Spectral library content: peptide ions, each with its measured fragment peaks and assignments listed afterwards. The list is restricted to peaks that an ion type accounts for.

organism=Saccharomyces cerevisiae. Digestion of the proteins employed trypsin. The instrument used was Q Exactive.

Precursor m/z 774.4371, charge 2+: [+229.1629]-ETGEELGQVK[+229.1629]
(230.171 100%) cleaved tag / (331.218 20%) a1+ / (359.214 22%) b1+ / (376.277 45%) y1+ /
(460.261 10%) b2+ / (475.345 15%) y2+ / (517.283 6%) b3+ / (603.405 5%) y3+ /
(618.331 7%) a4+ / (646.326 15%) b4+ / (660.430 16%) y4+ / (765.434 5%) precursor-H2O++ /
(888.452 15%) b6+ / (902.553 6%) y6+ / (945.474 13%) b7+ / (1045.538 7%) a8+ /
(1073.534 26%) b8+ / (1088.618 6%) y8+ / (1172.610 12%) b9+ / (1189.668 12%) y9+
Match probability: 99%

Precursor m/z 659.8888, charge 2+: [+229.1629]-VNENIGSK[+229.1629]
(230.171 100%) cleaved tag / (244.093 5%) int NE / (301.244 24%) a1+ / (329.239 22%) b1+ /
(358.137 4%) int NEN / (376.277 14%) y1+ / (415.287 3%) a2+ / (443.282 12%) b2+ /
(463.309 12%) y2+ / (520.330 36%) y3+ / (544.330 11%) a3+ / (572.325 16%) b3+ /
(633.414 14%) y4+ / (650.887 5%) precursor-H2O++ / (651.378 14%) precursor-NH3++ / (686.368 35%) b4+ /
(730.432 3%) y5-NH3+ / (747.458 14%) y5+ / (771.458 11%) a5+ / (799.452 14%) b5+ /
(856.474 8%) b6+ / (858.490 3%) y6-H2O+ / (876.501 8%) y6+ / (943.506 5%) b7+ /
(972.527 3%) y7-H2O+ / (973.516 4%) y7-NH3+ / (990.543 23%) y7+
Match probability: 99%

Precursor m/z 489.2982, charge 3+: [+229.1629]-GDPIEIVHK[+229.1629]
(110.072 48%) immonium H / (183.150 5%) int PI-CO / (209.140 3%) int VH-CO / (211.145 3%) int PI /
(215.139 4%) int IE-CO / (230.171 68%) cleaved tag / (237.135 6%) int VH / (243.135 4%) int IE /
(257.172 59%) y2++ / (287.193 4%) b1+ / (306.706 4%) y3++ / (340.187 5%) int PIE /
(376.276 100%) y1+ / (402.219 92%) b2+ / (495.325 3%) y2-H2O+ / (499.272 49%) b3+ /
(513.336 73%) y2+ / (584.362 19%) a4+ / (612.356 39%) b4+ / (612.404 26%) y3+ /
(713.404 22%) a5+ / (725.489 6%) y4+ / (741.399 90%) b5+ / (826.489 6%) a6+ /
(854.479 13%) b6+
Match probability: 99%

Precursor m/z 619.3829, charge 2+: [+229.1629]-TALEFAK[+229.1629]
(120.081 7%) immonium F / (230.171 100%) cleaved tag / (303.224 6%) a1+ / (331.219 13%) b1+ /
(374.261 6%) a2+ / (376.277 38%) y1+ / (402.256 16%) b2+ / (447.314 9%) y2+ /
(487.346 4%) a3+ / (515.341 12%) b3+ / (594.383 14%) y3+ / (610.377 4%) precursor-H2O++ /
(616.389 4%) a4+ / (644.384 19%) b4+ / (705.416 2%) y4-H2O+ / (723.424 9%) y4+ /
(763.461 4%) a5+ / (791.452 13%) b5+ / (836.510 7%) y5+ / (862.489 13%) b6+ /
(907.546 7%) y6+
Match probability: 99%